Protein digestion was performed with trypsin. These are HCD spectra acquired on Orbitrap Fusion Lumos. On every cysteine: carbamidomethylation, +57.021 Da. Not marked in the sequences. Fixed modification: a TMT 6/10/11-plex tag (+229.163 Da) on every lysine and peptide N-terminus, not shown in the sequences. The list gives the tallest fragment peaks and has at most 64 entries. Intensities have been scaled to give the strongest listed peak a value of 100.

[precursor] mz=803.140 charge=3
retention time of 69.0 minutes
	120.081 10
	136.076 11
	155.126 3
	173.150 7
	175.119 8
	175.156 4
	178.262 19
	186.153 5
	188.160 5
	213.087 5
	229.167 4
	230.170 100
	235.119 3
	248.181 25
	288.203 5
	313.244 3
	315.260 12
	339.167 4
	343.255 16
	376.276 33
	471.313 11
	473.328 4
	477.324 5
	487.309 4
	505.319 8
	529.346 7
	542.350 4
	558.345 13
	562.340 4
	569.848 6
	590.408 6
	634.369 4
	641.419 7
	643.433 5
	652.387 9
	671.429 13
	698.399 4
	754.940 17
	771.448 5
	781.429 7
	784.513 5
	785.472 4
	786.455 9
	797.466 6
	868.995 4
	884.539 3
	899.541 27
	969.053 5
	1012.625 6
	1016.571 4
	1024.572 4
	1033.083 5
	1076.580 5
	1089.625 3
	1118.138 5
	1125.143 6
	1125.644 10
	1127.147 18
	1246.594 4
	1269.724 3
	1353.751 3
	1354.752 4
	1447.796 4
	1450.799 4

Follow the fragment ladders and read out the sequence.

Precursor m/z = 803.140, charge = 3+, neutral mass = 2406.398 Da.

Reading the y ions from the C-terminus, with water plus a proton (19.018) as the start:
y1 376.276: +357.258 = K(+229.16)
y2 505.319: +129.043 = E
y3 652.387: +147.068 = F
y4 781.429: +129.042 = E
From the last y ion to the intact peptide (MH+): 1625.98 = a gap that this step does not resolve

b series, read from the N-terminus, starting from a proton (1.007):
b1 343.255: +342.248 = L/I with the terminal +229.16
b2 471.313: +128.058 = Q
b3 558.345: +87.032 = S
b4 671.429: +113.084 = L/I
b5 784.513: +113.084 = L/I
b6 899.541: +115.028 = D
b7 1012.625: +113.084 = L/I
b9 1269.724: +257.099 = tentatively A + W, or C(+57.02) + P, or E + Q, order unknown

Joining the ladders at b 1269.724 and y 781.429: 357.26 = K(+229.16)

Sequence with mass gaps: LQSLLDL[gap 257.099]KEFEK. L stands for leucine or isoleucine, which have the same mass.

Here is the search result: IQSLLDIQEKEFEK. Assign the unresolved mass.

- QE: calculated 257.101, observed 257.099
Whole peptide: calculated 2406.398 Da, measured 2406.398.

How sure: almost certain
Peak assignments: imm(F) at 120.081; cleaved tag at 230.170; a1 at 315.260; b1 at 343.255; y1 at 376.276; b2 at 471.313; y2-H2O at 487.309; y2 at 505.319; b3 at 558.345; y5 2+ at 569.848; y6 2+ at 634.369; a4 at 643.433; y3 at 652.387; b4 at 671.429; y7 2+ at 698.399; y8 2+ at 754.940; y4 at 781.429; b5 at 784.513; precursor-NH3 3+ at 797.466; y10 2+ at 868.995; b6 at 899.541; y12 2+ at 969.053; b7 at 1012.625; b13 2+ at 1016.571; y13-NH3 2+ at 1024.572; y13 2+ at 1033.083; b9 at 1269.724